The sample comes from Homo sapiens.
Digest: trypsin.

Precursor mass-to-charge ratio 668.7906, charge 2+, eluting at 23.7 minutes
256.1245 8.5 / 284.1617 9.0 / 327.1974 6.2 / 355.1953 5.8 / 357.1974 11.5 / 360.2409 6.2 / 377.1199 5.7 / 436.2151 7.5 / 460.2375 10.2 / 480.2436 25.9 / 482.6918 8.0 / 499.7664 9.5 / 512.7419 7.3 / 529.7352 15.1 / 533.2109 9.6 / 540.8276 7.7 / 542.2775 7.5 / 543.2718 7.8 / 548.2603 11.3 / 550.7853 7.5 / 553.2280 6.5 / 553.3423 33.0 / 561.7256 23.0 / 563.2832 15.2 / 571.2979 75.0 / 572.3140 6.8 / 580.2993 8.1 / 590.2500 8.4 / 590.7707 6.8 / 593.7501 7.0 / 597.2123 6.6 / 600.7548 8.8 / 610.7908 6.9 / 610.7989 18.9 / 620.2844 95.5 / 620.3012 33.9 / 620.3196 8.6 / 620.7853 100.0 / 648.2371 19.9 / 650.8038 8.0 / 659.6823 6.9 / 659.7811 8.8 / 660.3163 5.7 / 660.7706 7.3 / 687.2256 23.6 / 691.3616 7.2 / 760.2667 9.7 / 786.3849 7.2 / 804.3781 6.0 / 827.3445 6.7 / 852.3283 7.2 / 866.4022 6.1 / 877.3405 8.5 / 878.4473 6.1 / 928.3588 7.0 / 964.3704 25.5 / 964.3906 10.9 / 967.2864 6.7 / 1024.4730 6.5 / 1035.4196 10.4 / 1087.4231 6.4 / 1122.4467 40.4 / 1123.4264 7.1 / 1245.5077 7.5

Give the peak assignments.
284.1617 b3-18; 355.1953 b4-18; 460.2375 b5; 482.6918 y8^2+; 512.7419 y10-98^2+; 533.2109 y4; 543.2718 b6-18; 561.7256 y10^2+; 648.2371 y5; 659.7811 p-18^2+; 804.3781 b8; 866.4022 y8-98; 877.3405 y7; 964.3704 y8; 1024.4730 y10-98; 1035.4196 y9; 1122.4467 y10

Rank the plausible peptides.
TLSASTQDLS(ph)PH
Confidence: confident

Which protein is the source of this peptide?
Kinesin light chain 3 (KLC3, Q6P597), residues 493 to 504.

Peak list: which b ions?
b5 and b8.

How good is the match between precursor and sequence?
The error is -3.1 ppm relative to the theoretical m/z of 668.7927.

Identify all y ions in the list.
y4, y5, y7, y8, y9 and y10.